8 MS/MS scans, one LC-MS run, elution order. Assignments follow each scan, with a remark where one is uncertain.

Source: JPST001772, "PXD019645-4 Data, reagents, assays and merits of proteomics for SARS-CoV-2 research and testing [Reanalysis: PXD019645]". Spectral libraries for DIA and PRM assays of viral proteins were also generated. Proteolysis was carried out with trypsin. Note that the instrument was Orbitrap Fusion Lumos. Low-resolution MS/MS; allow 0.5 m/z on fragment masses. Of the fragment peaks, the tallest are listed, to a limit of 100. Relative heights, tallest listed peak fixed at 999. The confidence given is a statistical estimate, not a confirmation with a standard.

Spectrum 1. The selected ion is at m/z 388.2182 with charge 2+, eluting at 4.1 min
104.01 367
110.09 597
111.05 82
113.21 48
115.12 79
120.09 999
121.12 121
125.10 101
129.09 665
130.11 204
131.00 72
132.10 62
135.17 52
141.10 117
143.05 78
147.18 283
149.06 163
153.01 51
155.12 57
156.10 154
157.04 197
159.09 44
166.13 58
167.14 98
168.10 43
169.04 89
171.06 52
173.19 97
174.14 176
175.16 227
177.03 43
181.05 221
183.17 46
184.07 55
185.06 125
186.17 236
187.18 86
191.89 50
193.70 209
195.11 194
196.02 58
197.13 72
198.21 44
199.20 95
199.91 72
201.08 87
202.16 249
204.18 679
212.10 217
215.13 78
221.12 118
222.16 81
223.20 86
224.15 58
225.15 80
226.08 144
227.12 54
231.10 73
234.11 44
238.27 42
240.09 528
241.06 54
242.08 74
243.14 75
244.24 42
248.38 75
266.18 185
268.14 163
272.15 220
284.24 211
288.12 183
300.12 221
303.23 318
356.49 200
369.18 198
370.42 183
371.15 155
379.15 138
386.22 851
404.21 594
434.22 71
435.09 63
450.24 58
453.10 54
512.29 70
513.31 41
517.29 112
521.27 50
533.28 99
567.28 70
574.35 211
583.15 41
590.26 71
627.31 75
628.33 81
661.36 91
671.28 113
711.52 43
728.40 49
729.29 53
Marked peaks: [(147.18, "y1 +K"), (204.18, "y2 +G"), (303.23, "y3 +V"), (404.21, "y4 +T"), (517.29, "y5 +I"), (574.35, "y6 +G"), (661.36, "y7 +S"), (202.16, "b2 +NS"), (129.09, "y1-H2O"), (186.17, "y2-H2O"), (184.07, "b2-H2O"), (185.06, "b2-NH3"), (242.08, "b3-NH3"), (174.14, "a2"), (231.10, "a3"), (379.15, "precursor-H2O++")]
Putative peptide: NSGITVGK (98%)
Mass error: -2.2 ppm

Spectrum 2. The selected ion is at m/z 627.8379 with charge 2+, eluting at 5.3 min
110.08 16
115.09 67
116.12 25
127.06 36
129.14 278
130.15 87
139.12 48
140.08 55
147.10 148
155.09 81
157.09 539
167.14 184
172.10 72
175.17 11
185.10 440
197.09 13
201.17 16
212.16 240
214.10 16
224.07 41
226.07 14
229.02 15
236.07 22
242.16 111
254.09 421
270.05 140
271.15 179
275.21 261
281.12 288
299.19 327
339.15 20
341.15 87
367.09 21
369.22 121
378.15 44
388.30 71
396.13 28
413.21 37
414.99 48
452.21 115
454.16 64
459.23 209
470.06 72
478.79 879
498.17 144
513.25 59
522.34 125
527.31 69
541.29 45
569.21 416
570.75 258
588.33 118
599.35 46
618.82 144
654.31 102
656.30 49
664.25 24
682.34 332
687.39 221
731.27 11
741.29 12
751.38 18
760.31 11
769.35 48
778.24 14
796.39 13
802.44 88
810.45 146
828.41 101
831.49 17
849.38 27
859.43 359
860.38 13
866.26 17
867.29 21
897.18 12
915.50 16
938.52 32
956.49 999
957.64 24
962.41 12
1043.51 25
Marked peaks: [(147.10, "y1 +K"), (275.21, "y2 +Q"), (388.30, "y3 +I"), (459.23, "y8++"), (454.16, "b4"), (569.21, "b5 +D"), (682.34, "b6 +L"), (810.45, "b7 +Q"), (867.29, "b8 +G"), (129.14, "y1-H2O"), (664.25, "b6-H2O"), (849.38, "b8-H2O"), (541.29, "a5"), (654.31, "a6"), (618.82, "precursor-H2O++")]
Putative peptide: LPQDDLQGIQK (65%)

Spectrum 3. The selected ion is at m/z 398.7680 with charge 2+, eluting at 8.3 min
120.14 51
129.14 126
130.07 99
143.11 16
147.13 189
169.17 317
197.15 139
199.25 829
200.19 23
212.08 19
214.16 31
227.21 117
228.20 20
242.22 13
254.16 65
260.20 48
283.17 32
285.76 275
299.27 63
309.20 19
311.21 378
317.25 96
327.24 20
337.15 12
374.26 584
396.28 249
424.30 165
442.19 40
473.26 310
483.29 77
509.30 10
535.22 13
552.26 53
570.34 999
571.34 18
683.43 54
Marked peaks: [(147.13, "y1 +K"), (260.20, "y2 +I"), (317.25, "y3 +G"), (374.26, "y4 +G"), (473.26, "y5 +V"), (570.34, "y6 +P"), (285.76, "y6++"), (683.43, "y7 +L"), (227.21, "b2 +IL"), (129.14, "y1-H2O"), (242.22, "y2-H2O"), (299.27, "y3-H2O"), (552.26, "y6-H2O"), (199.25, "a2"), (571.34, "y6 iso1")]
Putative peptide: ILPVGGIK (90%); or ILPVNLK (10%)
Mass error: -0.5 ppm

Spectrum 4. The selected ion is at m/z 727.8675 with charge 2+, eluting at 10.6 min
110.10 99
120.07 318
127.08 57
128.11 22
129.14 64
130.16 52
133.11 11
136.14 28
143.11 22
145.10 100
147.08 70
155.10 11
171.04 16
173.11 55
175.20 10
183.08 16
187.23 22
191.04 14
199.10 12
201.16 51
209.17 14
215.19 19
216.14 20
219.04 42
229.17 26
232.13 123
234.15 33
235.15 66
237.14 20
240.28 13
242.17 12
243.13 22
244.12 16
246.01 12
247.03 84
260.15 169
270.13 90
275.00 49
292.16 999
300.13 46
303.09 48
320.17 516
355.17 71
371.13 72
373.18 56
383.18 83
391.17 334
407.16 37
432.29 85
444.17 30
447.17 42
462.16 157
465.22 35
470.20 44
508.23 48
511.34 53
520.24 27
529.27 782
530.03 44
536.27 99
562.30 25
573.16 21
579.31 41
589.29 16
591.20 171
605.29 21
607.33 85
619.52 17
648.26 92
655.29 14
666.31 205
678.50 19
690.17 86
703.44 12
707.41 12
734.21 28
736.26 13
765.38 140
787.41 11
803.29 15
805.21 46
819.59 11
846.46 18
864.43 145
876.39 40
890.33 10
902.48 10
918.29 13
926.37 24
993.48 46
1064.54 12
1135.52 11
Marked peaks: no assignments
Putative peptide: unassigned

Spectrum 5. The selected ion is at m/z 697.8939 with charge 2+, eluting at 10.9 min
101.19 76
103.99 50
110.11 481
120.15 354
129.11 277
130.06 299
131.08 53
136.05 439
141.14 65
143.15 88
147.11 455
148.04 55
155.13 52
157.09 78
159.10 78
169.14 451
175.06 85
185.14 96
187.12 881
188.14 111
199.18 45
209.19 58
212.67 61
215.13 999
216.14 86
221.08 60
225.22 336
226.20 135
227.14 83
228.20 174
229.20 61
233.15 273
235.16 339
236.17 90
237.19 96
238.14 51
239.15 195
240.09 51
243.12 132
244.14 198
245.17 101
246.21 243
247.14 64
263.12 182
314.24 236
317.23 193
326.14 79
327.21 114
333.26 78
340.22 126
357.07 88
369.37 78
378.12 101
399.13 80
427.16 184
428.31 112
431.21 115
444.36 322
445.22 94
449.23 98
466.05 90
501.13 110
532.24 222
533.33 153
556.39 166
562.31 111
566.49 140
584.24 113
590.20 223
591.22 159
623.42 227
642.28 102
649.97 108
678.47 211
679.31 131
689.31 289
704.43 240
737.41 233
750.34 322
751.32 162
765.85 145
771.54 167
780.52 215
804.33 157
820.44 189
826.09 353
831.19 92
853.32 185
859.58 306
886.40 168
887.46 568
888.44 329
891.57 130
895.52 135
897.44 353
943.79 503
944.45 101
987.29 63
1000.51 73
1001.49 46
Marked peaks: no assignments
Putative peptide: not identified

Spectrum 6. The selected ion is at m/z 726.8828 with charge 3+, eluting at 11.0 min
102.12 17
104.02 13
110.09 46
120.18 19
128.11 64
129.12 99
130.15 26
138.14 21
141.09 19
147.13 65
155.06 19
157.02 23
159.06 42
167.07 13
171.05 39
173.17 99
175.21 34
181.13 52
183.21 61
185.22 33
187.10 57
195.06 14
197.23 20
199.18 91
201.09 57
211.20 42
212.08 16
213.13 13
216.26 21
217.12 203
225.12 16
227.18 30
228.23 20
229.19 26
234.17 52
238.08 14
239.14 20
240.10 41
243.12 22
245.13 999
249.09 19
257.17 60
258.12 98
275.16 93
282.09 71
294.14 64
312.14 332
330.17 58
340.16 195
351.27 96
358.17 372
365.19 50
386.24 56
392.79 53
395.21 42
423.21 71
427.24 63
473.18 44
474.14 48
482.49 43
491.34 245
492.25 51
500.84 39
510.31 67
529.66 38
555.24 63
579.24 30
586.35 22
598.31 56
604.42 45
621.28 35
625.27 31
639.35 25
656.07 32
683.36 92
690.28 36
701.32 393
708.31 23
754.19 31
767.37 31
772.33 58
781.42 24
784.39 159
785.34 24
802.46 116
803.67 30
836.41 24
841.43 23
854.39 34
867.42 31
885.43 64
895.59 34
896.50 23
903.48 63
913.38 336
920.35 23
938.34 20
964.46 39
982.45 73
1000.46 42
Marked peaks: no assignments
Putative peptide: not identified

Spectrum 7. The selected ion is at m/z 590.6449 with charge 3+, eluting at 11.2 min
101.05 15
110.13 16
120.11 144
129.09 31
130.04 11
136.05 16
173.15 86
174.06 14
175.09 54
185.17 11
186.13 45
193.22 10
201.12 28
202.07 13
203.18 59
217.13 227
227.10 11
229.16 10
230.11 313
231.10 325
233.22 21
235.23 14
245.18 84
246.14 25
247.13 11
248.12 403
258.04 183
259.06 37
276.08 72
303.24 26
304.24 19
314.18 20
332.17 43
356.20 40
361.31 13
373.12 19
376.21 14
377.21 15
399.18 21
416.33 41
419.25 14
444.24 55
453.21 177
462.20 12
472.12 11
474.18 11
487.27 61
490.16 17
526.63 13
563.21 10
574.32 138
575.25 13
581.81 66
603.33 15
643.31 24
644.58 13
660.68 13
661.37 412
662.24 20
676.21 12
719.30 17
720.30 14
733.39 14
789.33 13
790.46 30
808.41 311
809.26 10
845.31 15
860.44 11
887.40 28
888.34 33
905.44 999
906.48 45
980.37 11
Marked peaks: no assignments
Putative peptide: unassigned

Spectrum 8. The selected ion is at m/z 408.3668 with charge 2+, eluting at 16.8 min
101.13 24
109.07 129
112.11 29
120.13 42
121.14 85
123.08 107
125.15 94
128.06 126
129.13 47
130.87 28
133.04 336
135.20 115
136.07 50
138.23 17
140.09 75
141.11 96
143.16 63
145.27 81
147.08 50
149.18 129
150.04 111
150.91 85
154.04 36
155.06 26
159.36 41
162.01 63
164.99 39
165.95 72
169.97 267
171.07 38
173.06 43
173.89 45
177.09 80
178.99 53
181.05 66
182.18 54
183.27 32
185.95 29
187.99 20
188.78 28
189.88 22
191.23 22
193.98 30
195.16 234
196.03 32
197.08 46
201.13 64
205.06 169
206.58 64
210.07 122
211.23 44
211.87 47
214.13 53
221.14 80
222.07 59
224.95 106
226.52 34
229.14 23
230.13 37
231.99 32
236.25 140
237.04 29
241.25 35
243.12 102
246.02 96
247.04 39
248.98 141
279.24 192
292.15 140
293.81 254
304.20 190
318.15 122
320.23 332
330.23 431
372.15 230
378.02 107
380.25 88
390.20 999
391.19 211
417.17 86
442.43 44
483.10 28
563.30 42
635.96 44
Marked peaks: no assignments
Putative peptide: unidentified